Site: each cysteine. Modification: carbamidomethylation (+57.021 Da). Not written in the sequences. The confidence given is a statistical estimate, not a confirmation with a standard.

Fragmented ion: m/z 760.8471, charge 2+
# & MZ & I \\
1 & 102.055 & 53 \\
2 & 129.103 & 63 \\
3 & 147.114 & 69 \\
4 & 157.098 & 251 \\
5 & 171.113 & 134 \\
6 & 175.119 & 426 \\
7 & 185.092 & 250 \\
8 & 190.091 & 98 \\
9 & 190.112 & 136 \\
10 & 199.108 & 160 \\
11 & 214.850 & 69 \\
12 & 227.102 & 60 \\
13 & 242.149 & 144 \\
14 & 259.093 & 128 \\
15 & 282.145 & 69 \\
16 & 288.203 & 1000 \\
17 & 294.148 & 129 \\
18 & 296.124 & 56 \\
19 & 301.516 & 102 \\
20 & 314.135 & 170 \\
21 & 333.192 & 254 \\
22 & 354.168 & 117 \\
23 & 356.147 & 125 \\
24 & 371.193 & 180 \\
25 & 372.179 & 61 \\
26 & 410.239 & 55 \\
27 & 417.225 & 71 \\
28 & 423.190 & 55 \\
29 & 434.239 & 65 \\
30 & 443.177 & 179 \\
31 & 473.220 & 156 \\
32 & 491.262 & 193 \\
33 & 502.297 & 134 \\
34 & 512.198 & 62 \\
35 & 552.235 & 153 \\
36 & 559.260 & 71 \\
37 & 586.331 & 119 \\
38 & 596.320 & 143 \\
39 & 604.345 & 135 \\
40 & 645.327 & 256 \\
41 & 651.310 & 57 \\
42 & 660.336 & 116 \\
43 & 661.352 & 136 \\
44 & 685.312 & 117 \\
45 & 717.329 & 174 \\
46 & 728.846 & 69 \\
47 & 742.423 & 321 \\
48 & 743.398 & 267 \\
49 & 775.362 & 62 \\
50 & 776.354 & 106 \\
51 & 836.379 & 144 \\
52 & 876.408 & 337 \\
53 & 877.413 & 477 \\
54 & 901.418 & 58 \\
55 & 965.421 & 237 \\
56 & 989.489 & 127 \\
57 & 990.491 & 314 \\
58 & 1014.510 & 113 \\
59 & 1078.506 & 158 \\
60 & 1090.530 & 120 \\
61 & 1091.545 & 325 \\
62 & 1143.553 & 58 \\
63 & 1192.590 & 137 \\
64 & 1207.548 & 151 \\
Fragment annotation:
y1 +K	147.114
y2 +M[Oxidation]	294.148
y3 +E	423.190
y4 +E	552.235
y5 +V	651.310
y7 +NA	836.379
y8 +E	965.421
y9 +L	1078.506
y10 +E	1207.548
y12++ +PE	717.329
b2 +SP	185.092
b3 +E	314.135
b4 +E	443.177
b6 +LE	685.312
y1-H2O	129.103
y9-CH4SO	1014.510
y10-CH4SO	1143.553
b3-H2O	296.124
a2	157.098
precursor-CH4SO++	728.846
int(EEL-H2O)	354.168
int(PEE)	356.147
int(EEL)	372.179
E immonium	102.055
Call: SPEELENAVEEM[Oxidation]K [0.90]
Elemental formula: C62H101N15O27S | Bonds covered: 11 of 12 | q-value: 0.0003 | Observed mass: 1519.680 Da | Order not fixed by the main ion series: N7-A8

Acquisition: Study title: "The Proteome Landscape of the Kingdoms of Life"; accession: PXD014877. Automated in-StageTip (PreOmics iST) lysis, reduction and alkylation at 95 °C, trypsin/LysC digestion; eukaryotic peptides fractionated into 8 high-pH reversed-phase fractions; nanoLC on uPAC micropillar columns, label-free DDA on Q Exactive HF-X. Recorded for this sample: organism: Gallus gallus; fraction: high-pH fraction 7. Cleaved with trypsin. Peptide fragmentation: HCD.